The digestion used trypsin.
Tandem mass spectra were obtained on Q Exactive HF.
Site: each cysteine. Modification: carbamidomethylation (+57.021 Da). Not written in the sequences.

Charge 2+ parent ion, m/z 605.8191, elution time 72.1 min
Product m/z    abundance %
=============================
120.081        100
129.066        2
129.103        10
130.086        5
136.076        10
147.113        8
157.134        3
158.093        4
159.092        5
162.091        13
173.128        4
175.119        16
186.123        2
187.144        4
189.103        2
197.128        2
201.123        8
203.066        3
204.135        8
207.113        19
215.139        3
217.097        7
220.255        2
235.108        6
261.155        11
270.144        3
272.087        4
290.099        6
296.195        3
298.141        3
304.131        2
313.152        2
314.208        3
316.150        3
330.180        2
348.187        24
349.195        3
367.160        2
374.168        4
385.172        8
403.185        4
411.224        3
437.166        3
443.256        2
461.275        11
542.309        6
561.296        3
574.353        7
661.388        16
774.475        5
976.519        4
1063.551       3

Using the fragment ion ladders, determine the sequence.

From precursor m/z 605.8191 and charge 2+, the neutral mass comes to 1209.624 Da.

y series read C-terminus first; origin at water plus a proton (19.018):
y1 147.113: +128.095 = K
y2 204.135: +57.022 = G
y3 261.155: +57.020 = G
y4 348.187: +87.032 = S
y5 461.275: +113.088 = L/I
y6 574.353: +113.078 = L/I
y7 661.388: +87.035 = S
y8 774.475: +113.087 = L/I
y10 976.519: +202.044 = possibly D + S
y11 1063.551: +87.032 = S
Intact peptide (MH+) less the final y ion: 147.08 = F

The b series goes from the N-terminus, and its starting value is a proton (1.007):
b2 235.108: +234.101 = possibly A + Y, or F + S, or H + P
b4 437.166: +202.058 = possibly A + M, or D + S

Sequence with mass gaps: FS<gap 202.058>LSLLSGGK. L stands for leucine or isoleucine, which have the same mass.

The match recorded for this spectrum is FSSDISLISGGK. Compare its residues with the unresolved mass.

202.058: SD, 202.059 by calculation
The peptide's calculated mass is 1209.624 Da.

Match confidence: 99%
Ion assignments: 120.081: Imm-F, 348.187: y4, 207.113: a2, 661.388: y7, 261.155: y3, 461.275: y5, 129.103: y1-H2O, 201.123: internal IS, 204.135: y2, 147.113: y1, 217.097: b2-H2O, 574.353: y6, 235.108: b2, 290.099: internal SSD, 774.475: y8, 130.086: y1-NH3, 403.185: internal SSDI, 272.087: internal SSD-H2O, 976.519: y10, 173.128: internal IS-CO, 298.141: internal SDI-H2O, 316.150: internal SDI, 296.195: internal ISL-H2O, 314.208: internal ISL, 437.166: b4, 1063.551: y11, 203.066: internal SD, 186.123: y2-H2O, 443.256: y5-H2O, 304.131: b3-H2O, 330.180: y4-H2O